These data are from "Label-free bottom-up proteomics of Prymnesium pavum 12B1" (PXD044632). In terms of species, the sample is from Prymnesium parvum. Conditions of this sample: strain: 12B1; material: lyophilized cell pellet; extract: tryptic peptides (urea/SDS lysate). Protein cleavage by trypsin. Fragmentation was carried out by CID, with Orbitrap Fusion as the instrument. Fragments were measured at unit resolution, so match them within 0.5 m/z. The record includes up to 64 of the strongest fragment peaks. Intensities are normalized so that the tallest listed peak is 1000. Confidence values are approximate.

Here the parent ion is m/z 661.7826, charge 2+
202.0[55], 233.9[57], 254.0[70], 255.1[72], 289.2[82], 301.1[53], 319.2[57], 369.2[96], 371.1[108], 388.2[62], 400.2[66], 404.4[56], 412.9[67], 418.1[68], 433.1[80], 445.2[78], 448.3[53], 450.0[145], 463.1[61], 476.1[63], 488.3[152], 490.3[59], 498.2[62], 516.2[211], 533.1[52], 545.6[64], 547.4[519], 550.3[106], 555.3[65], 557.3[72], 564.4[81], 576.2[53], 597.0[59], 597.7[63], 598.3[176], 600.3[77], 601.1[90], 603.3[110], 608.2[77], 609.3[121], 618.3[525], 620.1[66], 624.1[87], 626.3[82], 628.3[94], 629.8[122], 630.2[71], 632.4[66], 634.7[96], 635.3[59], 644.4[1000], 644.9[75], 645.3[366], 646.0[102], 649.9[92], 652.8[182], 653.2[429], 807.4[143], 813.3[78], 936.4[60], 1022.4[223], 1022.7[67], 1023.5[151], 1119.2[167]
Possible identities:
* SGGVSQEQC(+57.02)ADGK, 0.99
Bond coverage: 7 of 12 | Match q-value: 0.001 | Neutral mass: 1321.551 Da | Peptide ends: one end was not made by the enzyme
Labelled peaks:
b(3): 202.0
y(3): 319.2
b(5)-NH3: 371.1
b(5): 388.2
a(6): 488.3
b(6)-H2O: 498.2
b(6): 516.2
y(5): 550.3
y(12)-H2O 2+: 609.3
y(12) 2+: 618.3
b(7)-NH3: 628.3
parent-H2O 2+: 652.8
y(7): 807.4
y(9): 1022.4